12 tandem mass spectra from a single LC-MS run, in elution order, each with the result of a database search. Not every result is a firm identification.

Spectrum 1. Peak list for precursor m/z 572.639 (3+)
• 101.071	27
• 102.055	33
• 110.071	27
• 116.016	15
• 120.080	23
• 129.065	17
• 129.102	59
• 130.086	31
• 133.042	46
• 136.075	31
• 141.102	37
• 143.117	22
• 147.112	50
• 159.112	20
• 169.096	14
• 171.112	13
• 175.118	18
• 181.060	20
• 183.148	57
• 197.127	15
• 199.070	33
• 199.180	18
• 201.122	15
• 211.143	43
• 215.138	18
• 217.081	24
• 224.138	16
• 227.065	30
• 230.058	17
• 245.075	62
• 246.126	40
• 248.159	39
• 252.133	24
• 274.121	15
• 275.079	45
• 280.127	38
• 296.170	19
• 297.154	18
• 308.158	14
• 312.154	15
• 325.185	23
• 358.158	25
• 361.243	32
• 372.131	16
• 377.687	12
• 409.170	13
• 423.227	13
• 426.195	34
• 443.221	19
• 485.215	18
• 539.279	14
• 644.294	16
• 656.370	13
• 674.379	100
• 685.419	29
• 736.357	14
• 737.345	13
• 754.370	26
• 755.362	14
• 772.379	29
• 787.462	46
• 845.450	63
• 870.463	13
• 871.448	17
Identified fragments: 845.450 y7, 129.102 y1-H2O, 147.112 y1, 133.042 imm C(cam), 248.159 y2, 426.195 b3-NH3, 102.055 imm E, 361.243 y3, 130.086 y1-NH3, 685.419 y6, 772.379 b6, 101.071 a1, 754.370 b6-H2O, 325.185 int NPI, 296.170 b2-H2O, 443.221 b3, 297.154 b2-NH3, 485.215 int C[+57.0215]NPI, 871.448 b7, 372.131 int C[+57.0215]NP, 539.279 b4-NH3, 423.227 y7++, 377.687 b6-H2O++
Top candidate: QK[+57.0215]ELESVC[+57.0215]NPIITK (moderate, 75%)

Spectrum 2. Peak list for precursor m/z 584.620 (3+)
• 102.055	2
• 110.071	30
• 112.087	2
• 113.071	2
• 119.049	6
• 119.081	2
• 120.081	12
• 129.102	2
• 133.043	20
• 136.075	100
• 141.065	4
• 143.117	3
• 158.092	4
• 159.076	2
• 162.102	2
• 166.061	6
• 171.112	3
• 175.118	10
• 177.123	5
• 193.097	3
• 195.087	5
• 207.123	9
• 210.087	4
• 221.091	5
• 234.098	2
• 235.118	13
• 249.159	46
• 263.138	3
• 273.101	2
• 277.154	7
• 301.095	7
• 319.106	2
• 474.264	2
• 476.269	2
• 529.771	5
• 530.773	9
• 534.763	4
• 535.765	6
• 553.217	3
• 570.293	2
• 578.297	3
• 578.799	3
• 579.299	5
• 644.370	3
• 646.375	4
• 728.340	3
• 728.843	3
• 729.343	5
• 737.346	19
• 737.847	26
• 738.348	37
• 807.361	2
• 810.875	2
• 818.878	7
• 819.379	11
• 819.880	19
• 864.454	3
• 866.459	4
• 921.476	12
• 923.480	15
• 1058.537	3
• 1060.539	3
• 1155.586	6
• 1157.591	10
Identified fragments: 136.075 imm Y, 249.159 a2, 738.348 y14++ 2nd isotope, 110.071 imm H, 737.847 y14++ isotope, 133.043 imm C(cam), 819.880 y15++ 2nd isotope, 737.346 y14++, 235.118 int PH, 921.476 y9, 819.379 y15++ isotope, 175.118 y1, 207.123 int PH-CO, 818.878 y15++, 301.095 int GTC[+57.0215]-H2O, 277.154 b2, 1155.586 y11, 221.091 int YG, 195.087 int HG, 579.299 y11++ 2nd isotope, 529.771 y10++, 729.343 y14-H2O++ 2nd isotope, 158.092 y1-NH3, 141.065 int GT-H2O, 728.843 y14-H2O++ isotope, 143.117 int GL-CO, 864.454 y8, 644.370 y6, 193.097 int YG-CO, 578.799 y11++ isotope, 578.297 y11++, 728.340 y14-H2O++, 171.112 int GL, 1058.537 y10, 159.076 int GT, 102.055 imm E, 319.106 int GTC[+57.0215], 112.087 imm R-NH3, 474.264 y4
Top candidate: LYGTC[+57.0215]PHGGYGLGLER as its M+2 isotope (very strong, 99%)
Modifications: carbamidomethylation on C5 | Chemical formula: C77H116N22O23S | Calculated mass: 1748.8304 Da | Order taken from the database: G3-C5, G9-Y10, G11-L12, G13-E15

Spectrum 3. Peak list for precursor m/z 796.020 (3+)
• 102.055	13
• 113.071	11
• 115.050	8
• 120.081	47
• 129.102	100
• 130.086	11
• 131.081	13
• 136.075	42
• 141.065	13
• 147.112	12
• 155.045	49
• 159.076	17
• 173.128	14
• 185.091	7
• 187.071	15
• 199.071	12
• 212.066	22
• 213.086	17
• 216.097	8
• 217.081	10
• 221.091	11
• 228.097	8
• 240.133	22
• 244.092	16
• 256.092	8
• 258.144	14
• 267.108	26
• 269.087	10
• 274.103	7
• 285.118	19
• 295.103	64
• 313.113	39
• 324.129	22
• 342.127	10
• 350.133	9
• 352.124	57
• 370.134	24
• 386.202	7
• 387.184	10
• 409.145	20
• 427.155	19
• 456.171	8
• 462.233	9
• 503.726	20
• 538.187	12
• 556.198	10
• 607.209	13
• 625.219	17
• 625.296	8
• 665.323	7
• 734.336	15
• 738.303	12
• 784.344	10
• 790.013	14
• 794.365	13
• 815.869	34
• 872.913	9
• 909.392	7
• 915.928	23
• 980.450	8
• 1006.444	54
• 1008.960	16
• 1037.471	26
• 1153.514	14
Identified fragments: 129.102 y1-H2O, 295.103 b4-H2O, 352.124 b5-H2O, 1006.444 y8, 155.045 b2, 120.081 imm F, 136.075 imm Y, 313.113 b4, 815.869 y13++, 1037.471 y18++, 370.134 b5, 915.928 y15++, 212.066 b3, 409.145 b6-H2O, 503.726 y8++, 285.118 a4, 427.155 b6, 213.086 int PD, 159.076 int GT, 625.219 b8-H2O, 244.092 int EN, 1008.960 y17++, 734.336 y12++, 187.071 int GE, 258.144 y2-H2O, 1153.514 y9, 790.013 p-H2O+++, 131.081 int GT-CO, 794.365 y6, 141.065 int GT-H2O, 102.055 imm E, 538.187 b7-H2O, 147.112 y1, 199.071 int ES-H2O, 738.303 b9-H2O, 130.086 y1-NH3, 221.091 int YG, 217.081 int ES, 556.198 b7, 342.127 int PDE, 387.184 y3-NH3, 350.133 int YGE, 462.233 int GEKF, 216.097 int GTG, 456.171 int PDEN, 256.092 int N[-17.0265]GT, 980.450 y16++, 115.050 int GG, 386.202 y3-H2O, 185.091 int PD-CO, 665.323 y5, 909.392 y7, 274.103 int GES
Top candidate: GN[-17.0265]GTGGESIYGEKFPDENFQEK (moderate, 75%)

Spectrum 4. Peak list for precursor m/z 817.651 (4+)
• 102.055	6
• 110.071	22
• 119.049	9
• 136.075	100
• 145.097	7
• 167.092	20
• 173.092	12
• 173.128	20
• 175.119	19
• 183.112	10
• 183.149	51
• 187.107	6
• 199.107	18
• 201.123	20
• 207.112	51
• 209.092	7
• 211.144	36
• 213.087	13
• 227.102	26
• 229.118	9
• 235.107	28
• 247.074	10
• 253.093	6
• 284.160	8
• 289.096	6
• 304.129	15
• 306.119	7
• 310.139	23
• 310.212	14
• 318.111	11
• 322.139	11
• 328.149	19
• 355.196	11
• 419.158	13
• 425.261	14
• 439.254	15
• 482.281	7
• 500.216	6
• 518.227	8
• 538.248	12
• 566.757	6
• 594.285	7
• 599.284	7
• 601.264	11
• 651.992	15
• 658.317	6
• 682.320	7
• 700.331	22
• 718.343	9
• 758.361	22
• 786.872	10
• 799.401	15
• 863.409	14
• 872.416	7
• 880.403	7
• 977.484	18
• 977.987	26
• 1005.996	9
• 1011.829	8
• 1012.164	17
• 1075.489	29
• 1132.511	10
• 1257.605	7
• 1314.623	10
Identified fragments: 136.075 imm Y, 207.112 a2, 1075.489 y9, 235.107 b2, 977.987 y17++ isotope, 310.139 int PET-H2O, 758.361 y13++, 110.071 imm H, 175.119 y1, 328.149 int PET, 977.484 y17++, 1012.164 y26+++ isotope, 304.129 b3-H2O, 439.254 int PIVE, 651.992 y17+++, 863.409 y7, 425.261 y3, 310.212 int LVP, 538.248 y9++, 322.139 b3, 1314.623 b11, 1011.829 y26+++, 872.416 y15++, 102.055 imm E
Top candidate: YASIC[+57.0215]QQH[+57.0215]GLVPIVEPETLPDGEHDLHR (weak, 40%)

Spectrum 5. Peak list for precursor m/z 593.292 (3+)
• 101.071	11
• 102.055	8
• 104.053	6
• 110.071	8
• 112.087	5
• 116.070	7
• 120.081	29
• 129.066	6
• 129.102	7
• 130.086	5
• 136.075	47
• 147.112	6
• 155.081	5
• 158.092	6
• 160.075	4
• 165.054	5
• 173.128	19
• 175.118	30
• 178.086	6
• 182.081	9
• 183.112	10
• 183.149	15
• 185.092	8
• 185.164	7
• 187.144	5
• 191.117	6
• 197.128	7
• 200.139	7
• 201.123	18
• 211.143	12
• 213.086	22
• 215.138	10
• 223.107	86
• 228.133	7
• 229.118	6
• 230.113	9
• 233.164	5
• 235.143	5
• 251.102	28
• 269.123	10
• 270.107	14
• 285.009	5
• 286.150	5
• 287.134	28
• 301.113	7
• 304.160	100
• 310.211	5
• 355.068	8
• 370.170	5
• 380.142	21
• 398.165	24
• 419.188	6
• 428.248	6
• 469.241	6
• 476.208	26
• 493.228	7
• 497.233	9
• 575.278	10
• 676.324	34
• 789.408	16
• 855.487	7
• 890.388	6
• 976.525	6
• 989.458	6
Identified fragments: 304.160 y2, 223.107 a2, 136.075 imm Y, 676.324 y6, 175.118 y1, 251.102 b2, 287.134 y2-NH3, 476.208 y4, 398.165 int PDGQ, 213.086 int PD, 380.142 b3, 173.128 int TV-CO, 201.123 int TV, 789.408 y7, 183.149 int LP-CO, 270.107 int PDG, 211.143 int LP, 101.071 imm Q, 575.278 y5, 183.112 int TV-H2O, 215.138 int IT, 497.233 int PDGQV, 185.092 int PD-CO, 102.055 imm E, 200.139 int QV-CO, 197.128 int IT-H2O, 493.228 b4, 301.113 int DGQ, 228.133 int QV, 419.188 y3, 890.388 b8, 158.092 y1-NH3, 989.458 b9, 286.150 y2-H2O, 187.144 int IT-CO, 112.087 imm R-NH3
Top candidate: SYELPDGQVITVGN[+0.9840]ER (very strong, 99%)
Modifications: deamidation on N14 | Chemical formula: C76H120N20O29 | Calculated mass: 1776.8530 Da | Order taken from the database: S1-Y2, P5-Q8

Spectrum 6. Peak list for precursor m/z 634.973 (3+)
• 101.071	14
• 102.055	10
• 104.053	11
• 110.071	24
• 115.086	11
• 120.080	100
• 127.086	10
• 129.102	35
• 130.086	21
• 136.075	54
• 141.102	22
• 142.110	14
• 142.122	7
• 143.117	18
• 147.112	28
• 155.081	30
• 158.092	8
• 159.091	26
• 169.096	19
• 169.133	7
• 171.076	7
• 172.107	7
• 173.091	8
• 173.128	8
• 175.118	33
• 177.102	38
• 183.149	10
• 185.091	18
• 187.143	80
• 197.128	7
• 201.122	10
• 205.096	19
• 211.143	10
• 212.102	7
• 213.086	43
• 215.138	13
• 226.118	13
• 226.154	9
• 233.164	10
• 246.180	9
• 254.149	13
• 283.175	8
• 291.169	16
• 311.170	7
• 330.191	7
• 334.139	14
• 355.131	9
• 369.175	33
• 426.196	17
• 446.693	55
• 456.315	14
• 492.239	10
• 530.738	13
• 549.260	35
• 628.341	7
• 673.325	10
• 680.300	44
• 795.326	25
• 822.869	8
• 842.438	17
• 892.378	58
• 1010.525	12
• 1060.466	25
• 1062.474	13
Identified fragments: 120.080 imm F, 892.378 y8, 446.693 y8++, 680.300 y6, 177.102 a2, 549.260 y5, 369.175 int PGVD, 175.118 y1, 1060.466 y10, 795.326 y7, 205.096 b2, 842.438 b9, 254.149 int PGV, 530.738 y10++, 1010.525 b11, 104.053 imm M, 102.055 imm E, 492.239 y4, 158.092 y1-NH3, 212.102 int GPG, 311.170 int GPGV, 628.341 b7
Top candidate: GFLGPGVDVPAPDMGTSER as its M+1 isotope (very strong, 99%)
Modifications: none | Chemical formula: C82H128N22O28S | Calculated mass: 1900.8989 Da | Source protein: Glutamate dehydrogenase (bma-gdh-1.2, A0A0K0JY49) | Order taken from the database: G1-F2, L3-V7, D8-V9, P10-A11, T16-E18

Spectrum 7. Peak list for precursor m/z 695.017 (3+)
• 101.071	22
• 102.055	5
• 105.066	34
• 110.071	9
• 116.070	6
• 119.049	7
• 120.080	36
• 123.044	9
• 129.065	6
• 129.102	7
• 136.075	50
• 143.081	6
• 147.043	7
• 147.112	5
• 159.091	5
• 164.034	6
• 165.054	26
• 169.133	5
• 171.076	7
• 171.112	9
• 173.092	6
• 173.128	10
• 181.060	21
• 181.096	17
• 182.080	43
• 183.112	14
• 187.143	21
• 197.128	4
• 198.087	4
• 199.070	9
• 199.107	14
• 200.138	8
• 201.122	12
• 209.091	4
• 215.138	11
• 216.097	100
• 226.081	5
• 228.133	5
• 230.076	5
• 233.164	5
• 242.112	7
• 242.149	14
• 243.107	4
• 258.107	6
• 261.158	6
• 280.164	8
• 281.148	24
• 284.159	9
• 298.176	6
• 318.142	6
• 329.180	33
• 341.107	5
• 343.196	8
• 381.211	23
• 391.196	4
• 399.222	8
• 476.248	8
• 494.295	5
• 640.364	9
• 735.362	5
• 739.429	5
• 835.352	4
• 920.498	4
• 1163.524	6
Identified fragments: 216.097 b2, 136.075 imm Y, 182.080 y1, 120.080 imm F, 329.180 b3, 281.148 y2, 101.071 imm Q, 187.143 int TI-CO, 181.096 int PT-H2O, 199.107 int PT, 183.112 int TV-H2O, 242.149 int QI, 201.122 int TV, 215.138 int TI, 173.128 int TV-CO, 171.112 int PT-CO, 640.364 int PTVTIQ, 199.070 b2-NH3, 280.164 int PTV-H2O, 343.196 int TIQ, 476.248 b4, 200.138 int QV-CO, 399.222 int PTVT, 1163.524 b11, 258.107 int AAD, 173.092 int TA, 298.176 int PTV, 261.158 int IF, 143.081 int AA, 230.076 int DN, 233.164 int IF-CO, 228.133 int QV, 735.362 b7, 198.087 b2-H2O, 391.196 y3-H2O, 243.107 int NQ, 197.128 int TI-H2O, 920.498 y8
Top candidate: SQIFSTAADNQPTVTIQVY (strong, 90%)
Modifications: none | Chemical formula: C92H143N23O32 | Calculated mass: 2082.0269 Da | Source protein: Endoplasmic reticulum chaperone BIP (Bm13661, A0A0H5S5G0) | Order taken from the database: S1-Q2, S5-A7, A8-Q11, P12-Q17

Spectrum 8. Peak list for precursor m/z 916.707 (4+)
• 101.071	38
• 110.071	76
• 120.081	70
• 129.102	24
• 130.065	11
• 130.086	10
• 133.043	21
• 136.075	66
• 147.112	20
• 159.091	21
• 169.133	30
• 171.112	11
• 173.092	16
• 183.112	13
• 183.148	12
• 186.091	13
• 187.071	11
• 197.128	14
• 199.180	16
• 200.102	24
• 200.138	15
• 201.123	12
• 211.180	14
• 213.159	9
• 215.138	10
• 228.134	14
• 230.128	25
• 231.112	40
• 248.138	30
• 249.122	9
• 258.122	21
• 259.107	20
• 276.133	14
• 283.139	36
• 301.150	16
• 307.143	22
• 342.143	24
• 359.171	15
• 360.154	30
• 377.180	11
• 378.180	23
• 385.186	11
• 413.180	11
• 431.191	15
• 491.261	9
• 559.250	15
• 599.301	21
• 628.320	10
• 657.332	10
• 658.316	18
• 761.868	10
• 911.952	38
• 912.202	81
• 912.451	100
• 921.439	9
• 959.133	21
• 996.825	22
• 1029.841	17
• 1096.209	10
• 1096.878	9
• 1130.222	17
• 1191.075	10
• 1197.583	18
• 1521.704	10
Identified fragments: 912.451 p-NH3++++ isotope, 912.202 p-NH3++++, 110.071 imm H, 120.081 imm F, 136.075 imm Y, 231.112 int FT-H2O, 101.071 a1, 911.952 p-H2O++++, 283.139 int PGQ, 360.154 b3-NH3, 169.133 int PV-CO, 248.138 a2, 129.102 y1-H2O, 200.102 int AQ, 378.180 y3, 307.143 y2, 996.825 y27+++, 258.122 b2-H2O, 133.043 imm C(cam), 959.133 y26+++, 259.107 b2-NH3, 147.112 y1, 658.316 b6-NH3, 1029.841 y28+++, 301.150 int TAQ, 173.092 int TA, 359.171 b3-H2O, 200.138 int QV-CO, 431.191 b4-NH3, 559.250 b5-NH3, 197.128 int PV, 276.133 b2, 228.134 int QV, 377.180 b3, 628.320 y5, 130.086 y1-NH3, 657.332 b6-H2O, 1096.209 y30+++, 249.122 int FT, 921.439 y25+++, 213.159 int VI, 491.261 y4
Top candidate: QFTAQVIIMNHPGQIAAGYTPVLDC[+57.0215]HTAHIAC[+57.0215]K as its M+1 isotope (strong, 85%)
Modifications: carbamidomethylation on C25 and carbamidomethylation on C32 | Chemical formula: C161H252N46O46S3 | Calculated mass: 3661.7956 Da | Source protein: Elongation factor 1-alpha (Bm5195, A0A1I9G191) | Order taken from the database: Q1-F2, A4-Q5, M9-A28

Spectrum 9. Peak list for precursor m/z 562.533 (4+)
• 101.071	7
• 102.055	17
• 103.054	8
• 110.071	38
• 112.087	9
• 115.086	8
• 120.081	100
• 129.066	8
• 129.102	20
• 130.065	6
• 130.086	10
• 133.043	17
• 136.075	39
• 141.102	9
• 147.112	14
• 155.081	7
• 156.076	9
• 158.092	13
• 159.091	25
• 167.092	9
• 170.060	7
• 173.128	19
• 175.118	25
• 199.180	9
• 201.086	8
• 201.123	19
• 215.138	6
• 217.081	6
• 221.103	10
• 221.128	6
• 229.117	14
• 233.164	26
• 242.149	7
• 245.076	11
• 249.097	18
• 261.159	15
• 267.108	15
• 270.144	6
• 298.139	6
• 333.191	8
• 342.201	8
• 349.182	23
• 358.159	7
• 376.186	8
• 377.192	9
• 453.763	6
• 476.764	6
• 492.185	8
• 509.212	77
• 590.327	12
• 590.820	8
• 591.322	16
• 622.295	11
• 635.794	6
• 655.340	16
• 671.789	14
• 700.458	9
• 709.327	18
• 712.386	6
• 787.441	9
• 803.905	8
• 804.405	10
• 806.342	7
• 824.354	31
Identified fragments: 120.081 imm F, 509.212 y4, 110.071 imm H, 824.354 y7, 233.164 int IF-CO, 175.118 y1, 349.182 y3, 173.128 int SI-CO, 201.123 int SI, 249.097 b2-H2O, 709.327 y6, 102.055 a1, 133.043 imm C(cam), 655.340 b11++, 591.322 b10++ isotope, 261.159 int IF, 267.108 b2, 229.117 int ID, 158.092 y1-NH3, 622.295 y5, 245.076 int DE, 804.405 b14-NH3++, 112.087 imm R-NH3, 377.192 b3-H2O, 787.441 b7-H2O, 376.186 int FID, 492.185 y4-NH3, 590.820 b10++, 803.905 b14-H2O++, 806.342 y7-H2O, 358.159 int IDE, 476.764 b8++, 217.081 int DE-CO
Top candidate: EHKPSIIFIDEIDSLC[+57.0215]SSR as its M+1 isotope (very strong, 99%)
Modifications: carbamidomethylation on C16 | Chemical formula: C97H156N26O33S | Calculated mass: 2245.1049 Da | Source protein: vesicle-fusing ATPase (Bma-vps-4, A0A1P6C7P5) | Order taken from the database: E1-H2, K3-F8, I9-D10

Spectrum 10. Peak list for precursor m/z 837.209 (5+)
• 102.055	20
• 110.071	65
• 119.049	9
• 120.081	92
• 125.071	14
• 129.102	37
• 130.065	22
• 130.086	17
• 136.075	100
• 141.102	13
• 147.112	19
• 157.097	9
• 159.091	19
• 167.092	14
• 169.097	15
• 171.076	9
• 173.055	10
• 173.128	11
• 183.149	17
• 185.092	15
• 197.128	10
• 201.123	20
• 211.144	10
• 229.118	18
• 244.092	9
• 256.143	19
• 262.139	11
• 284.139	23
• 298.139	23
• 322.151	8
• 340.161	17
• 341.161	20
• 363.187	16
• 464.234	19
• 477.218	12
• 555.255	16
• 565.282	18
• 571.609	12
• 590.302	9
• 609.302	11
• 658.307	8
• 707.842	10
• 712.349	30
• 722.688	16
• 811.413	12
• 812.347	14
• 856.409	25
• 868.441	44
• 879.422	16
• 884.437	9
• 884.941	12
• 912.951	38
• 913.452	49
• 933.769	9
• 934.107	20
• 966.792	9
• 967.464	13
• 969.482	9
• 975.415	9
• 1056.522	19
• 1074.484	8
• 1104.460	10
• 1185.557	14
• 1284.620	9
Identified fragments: 136.075 imm Y, 120.081 imm F, 110.071 imm H, 913.452 b16++ isotope, 868.441 y8, 912.951 b16++, 129.102 y1-H2O, 712.349 y6, 856.409 b15++, 284.139 int PW, 298.139 int PAE, 201.123 int IS, 102.055 imm E, 341.161 int PWG, 934.107 b25+++ isotope, 159.091 imm W, 1056.522 y10, 256.143 int PW-CO, 147.112 y1, 464.234 y4, 229.118 int VE, 565.282 y5, 340.161 b3, 130.086 y1-NH3, 183.149 int IP-CO, 363.187 y3, 555.255 int PWGVD, 879.422 b24+++, 169.097 int PA, 185.092 b2-H2O, 1185.557 y11, 141.102 int PA-CO, 811.413 y7, 477.218 b4, 262.139 y2, 173.128 int IS-CO, 173.055 int DG, 707.842 b12++, 211.144 int IP, 157.097 int GV, 969.482 y9, 933.769 b25+++, 1284.620 y12, 590.302 b5, 966.792 b26+++, 244.092 int DGA, 322.151 b3-H2O
Top candidate: TTHHISVH[+57.0215]NSKDPAEIPWGVDGAEYVVESTGVFTTTDK (very weak, 35%); else TTHHISVHNSK[+57.0215]DPAEIPWGVDGAEYVVESTGVFTTTDK (very weak, 35%)

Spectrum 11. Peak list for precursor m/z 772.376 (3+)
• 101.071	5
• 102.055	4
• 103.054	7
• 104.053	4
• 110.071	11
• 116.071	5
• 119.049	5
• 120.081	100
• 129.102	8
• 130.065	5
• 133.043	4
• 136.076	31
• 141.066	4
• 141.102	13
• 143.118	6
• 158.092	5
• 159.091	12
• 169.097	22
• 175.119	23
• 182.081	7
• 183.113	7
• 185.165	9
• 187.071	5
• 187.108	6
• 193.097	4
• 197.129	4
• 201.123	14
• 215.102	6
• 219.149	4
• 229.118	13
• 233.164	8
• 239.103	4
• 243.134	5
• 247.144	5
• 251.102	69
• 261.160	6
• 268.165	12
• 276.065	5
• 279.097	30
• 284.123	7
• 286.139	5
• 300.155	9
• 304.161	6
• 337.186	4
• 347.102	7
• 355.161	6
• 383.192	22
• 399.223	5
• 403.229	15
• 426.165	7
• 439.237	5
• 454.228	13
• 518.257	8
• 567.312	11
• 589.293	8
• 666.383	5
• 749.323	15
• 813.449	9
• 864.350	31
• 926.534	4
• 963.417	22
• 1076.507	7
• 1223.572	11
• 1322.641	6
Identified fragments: 120.081 imm F, 251.102 a2, 136.076 imm Y, 864.350 y7, 279.097 b2, 175.119 y1, 169.097 int PA, 963.417 y8, 383.192 int PAVD, 403.229 y3, 749.323 y6, 201.123 int VE-CO, 229.118 int VE, 454.228 int PAVDA, 141.102 int PA-CO, 268.165 int PAV, 567.312 int PAVDAI, 1223.572 y10, 300.155 int DAI, 518.257 y4, 233.164 int FL-CO, 589.293 y5, 1076.507 y9, 426.165 b3, 347.102 int DC[+57.0215]A, 304.161 y2, 1322.641 y11, 261.160 int FL, 187.108 int VD-CO, 215.102 int VD, 286.139 int AVD, 187.071 int DA, 276.065 int DC[+57.0215], 247.144 int VF, 399.223 int VDAI, 158.092 y1-NH3, 133.043 imm C(cam), 102.055 imm E, 219.149 int VF-CO
Top candidate: DYFPAVDAIVFLVDC[+57.0215]ADVER as its M+1 isotope (very strong, 99%)
Modifications: carbamidomethylation on C15 | Chemical formula: C105H156N24O33S | Calculated mass: 2313.0987 Da | Source protein: small monomeric GTPase (Bma-sar-1, A0A1U7F0C2) | Order taken from the database: D1-Y2, P4-I9

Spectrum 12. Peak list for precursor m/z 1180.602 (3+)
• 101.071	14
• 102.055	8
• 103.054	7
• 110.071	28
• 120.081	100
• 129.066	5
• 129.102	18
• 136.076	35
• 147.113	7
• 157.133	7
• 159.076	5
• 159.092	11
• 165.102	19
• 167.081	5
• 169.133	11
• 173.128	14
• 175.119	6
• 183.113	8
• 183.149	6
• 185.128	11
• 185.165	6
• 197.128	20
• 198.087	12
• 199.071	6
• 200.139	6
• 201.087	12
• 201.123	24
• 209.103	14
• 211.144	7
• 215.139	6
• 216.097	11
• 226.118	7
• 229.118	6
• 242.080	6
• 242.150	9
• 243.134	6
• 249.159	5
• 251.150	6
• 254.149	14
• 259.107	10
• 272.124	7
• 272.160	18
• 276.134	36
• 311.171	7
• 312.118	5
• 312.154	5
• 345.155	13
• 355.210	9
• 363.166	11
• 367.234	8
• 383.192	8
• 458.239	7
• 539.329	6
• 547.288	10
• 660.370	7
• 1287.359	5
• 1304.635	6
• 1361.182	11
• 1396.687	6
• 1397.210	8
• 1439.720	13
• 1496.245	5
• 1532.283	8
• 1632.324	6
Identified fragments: 120.081 imm F, 276.134 b2, 136.076 imm Y, 110.071 imm H, 201.123 y2-NH3, 197.128 int LT-H2O, 272.160 int SLA, 129.102 y1-H2O, 101.071 imm Q, 209.103 int HA, 254.149 int SLA-H2O, 345.155 b3-H2O, 201.087 int EA, 198.087 int QS-H2O, 1361.182 y24++, 185.128 int LA, 363.166 b3, 216.097 int QS, 259.107 b2-NH3, 547.288 b5, 242.150 int LQ, 355.210 y3, 1532.283 y28++, 102.055 imm E, 147.113 y1, 660.370 b6, 272.124 int EAA, 458.239 b4-H2O, 157.133 int LA-CO, 1304.635 y23++, 215.139 int LT, 539.329 y5, 229.118 int EV, 1396.687 y25++, 1632.324 y30++, 251.150 int IH, 200.139 y2-H2O, 159.076 int SA
Top candidate: FQSLAISALQEAAEVYLTC[+57.0215]LFEDTN[+0.9840]LAAIHAK as its M+1 isotope (weak, 45%); else FQSLAISALQ[+0.9840]EAAEVYLTC[+57.0215]LFEDTNLAAIHAK as its M+1 isotope (very weak, 25%); else FQSLAISALQEAAEVYLTC[+57.0215]LFEDTNLAAIHAK as its M+2 isotope (very weak, 20%)
Source protein: Bm12920 (Bm1_49345, A0A1I9G623)

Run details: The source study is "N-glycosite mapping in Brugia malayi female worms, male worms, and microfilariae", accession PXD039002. The sample derives from Brugia malayi. The study maps N-linked glycosylation sites across the proteome of the filarial parasite Brugia malayi at three host stages: adult female worms, adult male worms and microfilariae. Tryptic peptides were deglycosylated with PNGase F in 18O water, either without enrichment (total) or after Fbs1-GYR enrichment of N-glycopeptides. Each stage sample was a pooled lysate analysed in technical triplicate. Experimental condition: material: microfilariae; time: microfilariae; treatment: PNGase F deglycosylation in 18O water; extract: total tryptic peptides (no enrichment). The peptides result from digestion with trypsin. Data were collected with HCD fragmentation on Q Exactive.